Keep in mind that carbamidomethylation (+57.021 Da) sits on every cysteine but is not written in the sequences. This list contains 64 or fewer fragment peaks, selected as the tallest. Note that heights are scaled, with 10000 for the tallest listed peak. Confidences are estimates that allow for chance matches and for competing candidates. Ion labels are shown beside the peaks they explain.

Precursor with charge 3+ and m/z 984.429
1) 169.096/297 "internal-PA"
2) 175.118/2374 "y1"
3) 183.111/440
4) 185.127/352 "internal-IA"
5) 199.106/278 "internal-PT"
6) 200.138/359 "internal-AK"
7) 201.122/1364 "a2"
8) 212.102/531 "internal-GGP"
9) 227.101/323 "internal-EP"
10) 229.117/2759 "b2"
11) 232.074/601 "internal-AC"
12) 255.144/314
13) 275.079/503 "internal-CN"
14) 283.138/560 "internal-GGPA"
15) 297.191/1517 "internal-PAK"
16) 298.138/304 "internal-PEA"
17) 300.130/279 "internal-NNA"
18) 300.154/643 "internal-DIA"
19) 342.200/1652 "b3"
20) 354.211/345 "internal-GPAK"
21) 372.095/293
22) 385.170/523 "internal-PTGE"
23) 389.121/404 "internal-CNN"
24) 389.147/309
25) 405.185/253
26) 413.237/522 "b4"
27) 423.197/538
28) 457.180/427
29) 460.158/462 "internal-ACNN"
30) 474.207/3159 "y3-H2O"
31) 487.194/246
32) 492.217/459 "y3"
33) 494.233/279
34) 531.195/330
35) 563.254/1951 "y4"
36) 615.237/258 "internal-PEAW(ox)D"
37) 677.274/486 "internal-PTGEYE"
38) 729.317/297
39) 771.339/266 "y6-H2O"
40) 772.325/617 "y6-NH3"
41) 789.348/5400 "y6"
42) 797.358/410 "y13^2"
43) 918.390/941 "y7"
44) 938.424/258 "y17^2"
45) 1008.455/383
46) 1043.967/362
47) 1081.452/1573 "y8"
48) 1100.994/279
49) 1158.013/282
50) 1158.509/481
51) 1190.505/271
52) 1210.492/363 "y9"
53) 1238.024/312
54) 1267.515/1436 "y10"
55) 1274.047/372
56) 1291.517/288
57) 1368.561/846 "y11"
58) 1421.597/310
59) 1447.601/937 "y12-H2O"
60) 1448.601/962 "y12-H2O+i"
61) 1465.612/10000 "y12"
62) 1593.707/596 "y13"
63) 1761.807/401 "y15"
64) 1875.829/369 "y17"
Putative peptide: LDIACNNAGM(ox)GGPAKPTGEYEPEAW(ox)DR (moderate)

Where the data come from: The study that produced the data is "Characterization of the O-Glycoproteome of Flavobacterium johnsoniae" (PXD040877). In terms of species, the sample is from Flavobacterium johnsoniae UW101. The protease used was trypsin. The experiment used Orbitrap Fusion Lumos as its mass spectrometer.